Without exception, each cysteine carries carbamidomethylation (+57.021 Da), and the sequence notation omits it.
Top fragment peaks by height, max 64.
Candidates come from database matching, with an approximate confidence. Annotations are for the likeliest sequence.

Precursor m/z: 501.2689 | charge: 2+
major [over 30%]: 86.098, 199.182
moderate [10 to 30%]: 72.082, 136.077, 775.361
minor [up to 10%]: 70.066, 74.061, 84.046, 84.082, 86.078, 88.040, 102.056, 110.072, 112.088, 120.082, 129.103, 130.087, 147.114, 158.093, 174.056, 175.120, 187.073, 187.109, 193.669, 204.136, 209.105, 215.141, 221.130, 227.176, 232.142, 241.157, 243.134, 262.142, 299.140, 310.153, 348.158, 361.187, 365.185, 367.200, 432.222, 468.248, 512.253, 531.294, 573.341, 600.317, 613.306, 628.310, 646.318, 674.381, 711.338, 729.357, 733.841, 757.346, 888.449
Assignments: 175.12 -> y1, 232.14 -> y2, 361.19 -> y3, 432.22 -> y4, 531.29 -> y5, 646.32 -> y6, 775.36 -> y7, 888.45 -> y8, 227.18 -> b2, 158.09 -> y1-NH3, 628.31 -> y6-H2O, 757.35 -> y7-H2O, 199.18 -> a2, 187.07 -> internal EG, 215.14 -> internal LE-CO, 243.13 -> internal LE, 72.08 -> imm. V, 84.05 -> imm. E-H2O, 86.10 -> imm. L/I, 102.06 -> imm. E, 112.09 -> imm. R-NH3
Proposed sequence: ILES[+27.9949]VAEGR [90%]
Mass error: +4.3 ppm
Explained intensity: 69%
Cleavages seen: 8 of 8
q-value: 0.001
Protein: Probable ATP-dependent RNA helicase DDX41 (DDX41, Q9UJV9)
Position in protein: 116-124
Protein's organism: Homo sapiens
Precursor neutral mass: 1000.523 Da

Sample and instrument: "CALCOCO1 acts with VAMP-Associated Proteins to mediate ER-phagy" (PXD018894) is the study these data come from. The sample derives from Homo sapiens. Sample details: strain: Flp-In T-REx HEK293; material: cell lysate; genotype: stable expression of EGFP-CALCOCO1; treatment: bait: EGFP-CALCOCO1; extract: GFP immunoprecipitate. The peptides come from proteins digested with trypsin. Recorded with HCD fragmentation (instrument: Q Exactive).